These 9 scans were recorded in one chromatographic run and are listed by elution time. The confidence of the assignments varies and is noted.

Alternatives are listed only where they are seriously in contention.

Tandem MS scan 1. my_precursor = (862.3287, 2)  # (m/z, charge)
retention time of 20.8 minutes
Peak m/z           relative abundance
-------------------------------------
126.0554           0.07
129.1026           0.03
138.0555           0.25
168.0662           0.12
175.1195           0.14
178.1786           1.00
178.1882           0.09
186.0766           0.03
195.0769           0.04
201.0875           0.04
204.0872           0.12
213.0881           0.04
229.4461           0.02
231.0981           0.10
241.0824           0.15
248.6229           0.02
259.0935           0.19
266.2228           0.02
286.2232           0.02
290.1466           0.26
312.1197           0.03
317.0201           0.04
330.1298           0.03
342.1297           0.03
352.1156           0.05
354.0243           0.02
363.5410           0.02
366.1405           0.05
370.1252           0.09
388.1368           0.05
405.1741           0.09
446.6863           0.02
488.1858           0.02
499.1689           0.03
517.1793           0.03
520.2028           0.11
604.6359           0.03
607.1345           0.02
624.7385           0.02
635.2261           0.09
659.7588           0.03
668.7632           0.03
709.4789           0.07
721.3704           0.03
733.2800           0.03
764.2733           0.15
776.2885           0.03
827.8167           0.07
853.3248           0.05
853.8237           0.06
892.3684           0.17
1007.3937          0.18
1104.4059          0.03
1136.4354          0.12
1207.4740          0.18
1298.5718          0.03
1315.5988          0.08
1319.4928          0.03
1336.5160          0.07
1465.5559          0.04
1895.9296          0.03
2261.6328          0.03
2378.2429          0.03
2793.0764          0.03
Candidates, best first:
  EEEEAEDKEDDDDR | secure
Formula: C65H98N18O37 | Bond coverage: 12 of 13 | Neutral mass: 1722.643 Da | Residues whose order the peaks leave open: none
Explained peaks: 175.1195: y1; 201.0875: internal-EA; 231.0981: a2; 241.0824: b2-H2O; 259.0935: b2; 290.1466: y2; 312.1197: internal-EEA-H2O; 330.1298: internal-EEA; 370.1252: b3-H2O; 388.1368: b3; 405.1741: y3; 446.6863: y7++; 499.1689: b4-H2O; 517.1793: b4; 520.2028: y4; 635.2261: y5; 659.7588: y11-H2O++; 668.7632: y11++; 733.2800: y12++; 764.2733: y6; 853.3248: precursor-H2O++; 853.8237: precursor-H2O++ M+1; 892.3684: y7; 1007.3937: y8; 1136.4354: y9; 1207.4740: y10; 1336.5160: y11; 1465.5559: y12

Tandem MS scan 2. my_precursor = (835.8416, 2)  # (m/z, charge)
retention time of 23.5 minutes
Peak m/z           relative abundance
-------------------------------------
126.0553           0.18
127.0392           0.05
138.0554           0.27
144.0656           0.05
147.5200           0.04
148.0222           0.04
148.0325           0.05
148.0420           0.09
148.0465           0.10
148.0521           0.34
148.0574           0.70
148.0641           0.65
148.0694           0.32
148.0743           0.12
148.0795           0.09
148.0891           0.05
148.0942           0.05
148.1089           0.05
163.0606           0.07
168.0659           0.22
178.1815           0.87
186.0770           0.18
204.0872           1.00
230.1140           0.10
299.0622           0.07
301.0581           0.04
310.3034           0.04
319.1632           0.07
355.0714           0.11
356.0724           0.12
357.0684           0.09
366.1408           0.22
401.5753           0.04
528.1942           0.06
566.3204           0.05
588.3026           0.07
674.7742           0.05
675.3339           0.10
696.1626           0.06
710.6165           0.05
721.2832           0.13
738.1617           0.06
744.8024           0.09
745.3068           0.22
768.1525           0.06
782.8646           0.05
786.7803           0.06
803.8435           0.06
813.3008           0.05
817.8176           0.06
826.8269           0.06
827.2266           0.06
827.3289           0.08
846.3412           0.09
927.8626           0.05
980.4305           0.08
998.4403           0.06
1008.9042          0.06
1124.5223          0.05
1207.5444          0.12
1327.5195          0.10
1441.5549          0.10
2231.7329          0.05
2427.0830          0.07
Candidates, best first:
  TQNSC(+57.02)M(+15.99)EESPTAGDK | probable
Formula: C63H103N19O30S2 | Bond coverage: 5 of 14 | Neutral mass: 1669.669 Da | Residues whose order the peaks leave open: T1-Q2, S4-E8, P10-A12, G13-K15
Explained peaks: 230.1140: b2; 319.1632: y3; 588.3026: y6; 675.3339: y7; 721.2832: y13++; 803.8435: precursor-CH4SO++; 826.8269: precursor-H2O++; 827.3289: precursor-NH3++; 1327.5195: y12; 1441.5549: y13

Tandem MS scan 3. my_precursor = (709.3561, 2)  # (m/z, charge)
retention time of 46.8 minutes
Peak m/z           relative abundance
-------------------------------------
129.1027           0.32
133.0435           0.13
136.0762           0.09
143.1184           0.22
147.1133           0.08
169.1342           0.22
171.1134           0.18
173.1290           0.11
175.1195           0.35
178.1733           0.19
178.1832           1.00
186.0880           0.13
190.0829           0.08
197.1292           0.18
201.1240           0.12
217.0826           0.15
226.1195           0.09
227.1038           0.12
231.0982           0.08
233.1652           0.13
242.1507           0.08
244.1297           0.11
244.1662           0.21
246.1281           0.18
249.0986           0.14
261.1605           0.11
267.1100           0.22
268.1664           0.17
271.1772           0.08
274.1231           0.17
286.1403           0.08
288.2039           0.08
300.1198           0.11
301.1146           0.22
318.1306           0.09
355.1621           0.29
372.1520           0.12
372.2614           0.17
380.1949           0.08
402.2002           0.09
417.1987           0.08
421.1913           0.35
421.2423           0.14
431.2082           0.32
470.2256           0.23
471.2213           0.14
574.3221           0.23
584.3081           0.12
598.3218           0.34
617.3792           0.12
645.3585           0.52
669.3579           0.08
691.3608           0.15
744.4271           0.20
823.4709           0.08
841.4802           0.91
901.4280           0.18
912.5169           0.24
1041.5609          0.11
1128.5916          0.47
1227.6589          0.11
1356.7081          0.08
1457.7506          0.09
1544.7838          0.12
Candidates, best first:
  EHLGSAVDVAEYK | uncertain
  DKM(+15.99)DAAIQDLGPK | outside chance
More than one peptide fits the precursor and some of the fragments.
Neutral mass: 1416.698 Da
Explained peaks for the first candidate: 129.1027: y1-H2O; 136.0762: imm(Y); 147.1133: y1; 249.0986: b2-H2O; 267.1100: b2; 380.1949: b3
Probably mixed in: VADGQISTEVSEAPVASDKPK (3+, m/z 710.04): 171.1134: b2; 244.1662: y2; 286.1403: b3; 372.2614: y3; 471.2213: b5; 574.3221: y5; 584.3081: b6; 645.3585: y6; 744.4271: y7; 841.4802: y8; 901.4280: b9; 912.5169: y9; 1041.5609: y10; 1128.5916: y11; 1227.6589: y12; 1356.7081: y13; 1457.7506: y14; 1544.7838: y15

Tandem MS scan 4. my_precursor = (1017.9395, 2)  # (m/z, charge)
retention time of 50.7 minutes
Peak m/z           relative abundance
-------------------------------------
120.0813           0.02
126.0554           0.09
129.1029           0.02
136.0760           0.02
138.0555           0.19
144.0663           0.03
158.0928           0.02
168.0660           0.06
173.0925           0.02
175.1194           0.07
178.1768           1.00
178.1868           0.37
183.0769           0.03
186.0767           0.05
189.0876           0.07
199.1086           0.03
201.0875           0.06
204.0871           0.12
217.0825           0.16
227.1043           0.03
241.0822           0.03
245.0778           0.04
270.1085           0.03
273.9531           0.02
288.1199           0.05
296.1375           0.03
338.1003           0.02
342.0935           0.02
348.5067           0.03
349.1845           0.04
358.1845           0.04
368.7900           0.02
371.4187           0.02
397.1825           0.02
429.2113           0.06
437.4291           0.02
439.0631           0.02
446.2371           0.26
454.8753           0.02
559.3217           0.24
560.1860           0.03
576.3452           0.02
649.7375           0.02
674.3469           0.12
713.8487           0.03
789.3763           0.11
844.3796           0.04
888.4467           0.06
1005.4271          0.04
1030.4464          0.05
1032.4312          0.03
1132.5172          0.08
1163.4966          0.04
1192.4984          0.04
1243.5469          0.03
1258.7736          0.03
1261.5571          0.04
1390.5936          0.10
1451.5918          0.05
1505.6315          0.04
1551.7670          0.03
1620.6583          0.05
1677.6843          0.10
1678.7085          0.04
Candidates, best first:
  SGGRPEEYEGEYQC(+57.02)FAR | probable
Formula: C86H123N25O31S | Bond coverage: 5 of 16 | Neutral mass: 2033.864 Da | Residues whose order the peaks leave open: S1-R4, P5-E6, E7-E9, G10-E11, Y12-A16
Explained peaks: 120.0813: imm(F); 136.0760: imm(Y); 158.0928: y1-NH3; 175.1194: y1; 358.1845: b4; 844.3796: y6; 1005.4271: b9; 1030.4464: y8; 1451.5918: y11; 1677.6843: y13
Probably mixed in: SEAEDDEEDEVDDLPSSR (2+, m/z 1018.91): 217.0825: b2; 288.1199: b3; 349.1845: y3; 446.2371: y4; 559.3217: y5; 674.3469: y6; 789.3763: y7; 888.4467: y8; 1132.5172: y10; 1261.5571: y11; 1390.5936: y12; 1505.6315: y13; 1620.6583: y14

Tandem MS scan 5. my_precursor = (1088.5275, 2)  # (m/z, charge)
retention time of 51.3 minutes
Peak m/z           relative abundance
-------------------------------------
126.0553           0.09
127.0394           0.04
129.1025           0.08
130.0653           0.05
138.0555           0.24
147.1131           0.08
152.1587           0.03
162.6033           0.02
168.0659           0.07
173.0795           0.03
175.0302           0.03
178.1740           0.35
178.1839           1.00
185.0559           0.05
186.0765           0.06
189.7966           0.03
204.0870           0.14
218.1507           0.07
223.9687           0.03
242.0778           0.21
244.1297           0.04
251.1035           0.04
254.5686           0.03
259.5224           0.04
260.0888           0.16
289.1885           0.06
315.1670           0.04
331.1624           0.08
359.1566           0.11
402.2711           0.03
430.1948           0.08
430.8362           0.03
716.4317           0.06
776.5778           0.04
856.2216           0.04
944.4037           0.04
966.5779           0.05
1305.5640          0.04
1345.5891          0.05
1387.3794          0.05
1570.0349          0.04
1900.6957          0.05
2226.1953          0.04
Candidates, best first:
  DSGVASTEDSSSSHITAAAIAAK | uncertain
  DSGVASTEDSSSSHITAAALAAK | uncertain
The I/L forms fit the peaks equally well.
Neutral mass: 2175.040 Da
Explained peaks for the first candidate: 129.1025: y1-H2O; 147.1131: y1; 185.0559: b2-H2O; 218.1507: y2; 242.0778: b3-H2O; 244.1297: internal-SGV; 260.0888: b3; 289.1885: y3; 315.1670: internal-SGVA; 331.1624: a4; 359.1566: b4; 402.2711: y4; 430.1948: b5; 716.4317: y8; 966.5779: y10

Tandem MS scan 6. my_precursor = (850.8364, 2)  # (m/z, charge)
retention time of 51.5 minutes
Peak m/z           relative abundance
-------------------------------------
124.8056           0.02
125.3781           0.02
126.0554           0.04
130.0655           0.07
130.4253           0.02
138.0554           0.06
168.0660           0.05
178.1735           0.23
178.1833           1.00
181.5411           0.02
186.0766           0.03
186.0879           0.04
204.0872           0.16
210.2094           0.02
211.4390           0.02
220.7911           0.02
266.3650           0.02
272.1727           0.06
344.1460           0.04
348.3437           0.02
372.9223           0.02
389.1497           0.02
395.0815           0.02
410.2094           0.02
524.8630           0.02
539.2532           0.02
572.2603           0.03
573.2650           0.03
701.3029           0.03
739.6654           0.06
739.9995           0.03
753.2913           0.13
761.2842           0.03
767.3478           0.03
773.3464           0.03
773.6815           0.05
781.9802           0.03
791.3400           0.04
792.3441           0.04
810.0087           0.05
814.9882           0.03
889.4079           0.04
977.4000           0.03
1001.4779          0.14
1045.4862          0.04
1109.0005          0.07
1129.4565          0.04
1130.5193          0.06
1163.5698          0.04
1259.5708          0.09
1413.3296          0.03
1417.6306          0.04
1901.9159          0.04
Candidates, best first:
  GQYDEMGESMADDPR | probable
Formula: C67H101N19O29S2 | Bond coverage: 5 of 14 | Neutral mass: 1699.658 Da | Residues whose order the peaks leave open: G1-Q2, Y3-M6, G7-E8, S9-M10, A11-D13, P14-R15
Explained peaks: 186.0879: b2; 272.1727: y2; 573.2650: y5; 791.3400: y7; 977.4000: y9

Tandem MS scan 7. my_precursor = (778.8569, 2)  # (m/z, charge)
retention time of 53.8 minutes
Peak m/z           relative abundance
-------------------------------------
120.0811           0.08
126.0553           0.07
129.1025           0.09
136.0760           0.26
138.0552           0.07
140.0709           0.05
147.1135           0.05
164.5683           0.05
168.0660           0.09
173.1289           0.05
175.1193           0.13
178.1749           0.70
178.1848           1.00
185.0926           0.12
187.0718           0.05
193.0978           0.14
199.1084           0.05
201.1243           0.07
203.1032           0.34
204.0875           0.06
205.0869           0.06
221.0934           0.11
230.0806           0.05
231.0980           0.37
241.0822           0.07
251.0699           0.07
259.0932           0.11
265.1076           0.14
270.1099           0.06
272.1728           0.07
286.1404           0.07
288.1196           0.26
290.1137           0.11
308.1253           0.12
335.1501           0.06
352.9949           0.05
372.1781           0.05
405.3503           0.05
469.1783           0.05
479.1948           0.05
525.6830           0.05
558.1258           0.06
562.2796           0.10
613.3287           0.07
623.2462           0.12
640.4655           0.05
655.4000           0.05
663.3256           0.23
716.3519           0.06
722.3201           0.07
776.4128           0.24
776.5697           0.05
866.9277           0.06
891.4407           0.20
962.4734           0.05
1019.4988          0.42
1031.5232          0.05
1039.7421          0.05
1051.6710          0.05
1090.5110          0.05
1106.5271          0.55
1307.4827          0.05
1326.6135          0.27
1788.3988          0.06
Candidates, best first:
  TEGYSGADITNIC(+57.02)R | secure
Formula: C63H101N19O25S | Bond coverage: 11 of 13 | Neutral mass: 1555.699 Da | Residues whose order the peaks leave open: T1-E2, N11-I12
Explained peaks: 136.0760: imm(Y); 175.1193: y1; 187.0718: internal-EG; 193.0978: internal-GY-CO; 203.1032: a2; 221.0934: internal-GY; 231.0980: b2; 270.1099: b3-H2O; 288.1196: b3; 290.1137: internal-GYS-H2O; 308.1253: internal-GYS; 335.1501: y2; 562.2796: y4; 663.3256: y5; 776.4128: y6; 891.4407: y7; 962.4734: y8; 1019.4988: y9; 1106.5271: y10; 1326.6135: y12

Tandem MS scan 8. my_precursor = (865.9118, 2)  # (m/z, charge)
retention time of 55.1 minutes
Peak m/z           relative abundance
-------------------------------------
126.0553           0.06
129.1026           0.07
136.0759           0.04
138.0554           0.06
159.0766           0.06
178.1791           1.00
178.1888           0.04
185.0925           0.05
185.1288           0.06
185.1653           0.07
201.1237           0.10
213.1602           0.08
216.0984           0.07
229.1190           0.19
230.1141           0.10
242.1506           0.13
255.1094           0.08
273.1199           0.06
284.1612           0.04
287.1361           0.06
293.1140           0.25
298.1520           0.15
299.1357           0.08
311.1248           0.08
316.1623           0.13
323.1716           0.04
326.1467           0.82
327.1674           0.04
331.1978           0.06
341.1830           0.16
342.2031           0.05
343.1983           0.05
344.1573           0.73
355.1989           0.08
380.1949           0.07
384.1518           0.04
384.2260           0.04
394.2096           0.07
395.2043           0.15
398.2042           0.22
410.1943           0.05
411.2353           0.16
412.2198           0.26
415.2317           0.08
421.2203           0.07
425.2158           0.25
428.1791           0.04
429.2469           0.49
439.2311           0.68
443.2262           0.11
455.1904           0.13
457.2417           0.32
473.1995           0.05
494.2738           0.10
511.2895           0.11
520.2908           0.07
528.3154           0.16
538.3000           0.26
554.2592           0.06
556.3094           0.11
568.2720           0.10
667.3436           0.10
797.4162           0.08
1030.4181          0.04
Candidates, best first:
  GEETAM(+15.99)WISGPGPAPSK | uncertain
Neutral mass: 1729.809 Da
Explained peaks: 129.1026: y1-H2O; 159.0766: a2; 331.1978: y3; 384.2260: y4-H2O; 538.3000: y6-H2O; 556.3094: y6; 797.4162: y9

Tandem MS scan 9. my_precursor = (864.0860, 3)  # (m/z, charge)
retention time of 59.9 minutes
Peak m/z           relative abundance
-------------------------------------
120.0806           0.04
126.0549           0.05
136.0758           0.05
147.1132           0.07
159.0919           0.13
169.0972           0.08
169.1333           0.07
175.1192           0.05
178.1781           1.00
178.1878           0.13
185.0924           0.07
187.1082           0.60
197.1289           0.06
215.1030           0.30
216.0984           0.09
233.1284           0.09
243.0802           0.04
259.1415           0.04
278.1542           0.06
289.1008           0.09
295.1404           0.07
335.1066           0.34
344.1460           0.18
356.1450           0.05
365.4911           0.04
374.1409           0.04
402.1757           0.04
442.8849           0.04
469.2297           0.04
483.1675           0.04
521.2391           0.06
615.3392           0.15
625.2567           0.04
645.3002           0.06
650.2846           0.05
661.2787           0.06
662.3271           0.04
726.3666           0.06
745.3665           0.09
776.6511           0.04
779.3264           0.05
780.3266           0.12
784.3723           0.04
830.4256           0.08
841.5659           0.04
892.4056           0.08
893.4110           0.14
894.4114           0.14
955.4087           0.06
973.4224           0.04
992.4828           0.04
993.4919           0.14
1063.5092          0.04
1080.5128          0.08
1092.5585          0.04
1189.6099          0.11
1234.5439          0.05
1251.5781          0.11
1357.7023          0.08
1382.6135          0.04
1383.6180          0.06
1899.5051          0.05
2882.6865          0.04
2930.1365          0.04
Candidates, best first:
  SAGASGETPSQPYPAPVYSQPEELK | probable
Formula: C114H172N28O41 | Bond coverage: 10 of 24 | Neutral mass: 2589.236 Da | Residues whose order the peaks leave open: S1-G3, A4-T8, P9-Q11, P12-Y13, P14-A15, S19-Q20, P21-L24
Explained peaks: 136.0758: imm(Y); 147.1132: y1; 216.0984: b3; 615.3392: y5; 661.2787: b8; 726.3666: y6-NH3; 830.4256: y7; 955.4087: b11-H2O; 973.4224: b11; 993.4919: y8; 1092.5585: y9; 1189.6099: y10; 1357.7023: y12; 1383.6180: b15-H2O

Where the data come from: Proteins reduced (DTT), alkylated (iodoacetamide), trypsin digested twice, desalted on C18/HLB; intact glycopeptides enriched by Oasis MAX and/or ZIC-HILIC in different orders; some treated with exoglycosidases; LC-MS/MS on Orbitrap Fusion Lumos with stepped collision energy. Recorded for this sample: organism: Mus musculus; material: brain; treatment: fucosidase. Protease: trypsin. Measured on Orbitrap Fusion Lumos (HCD).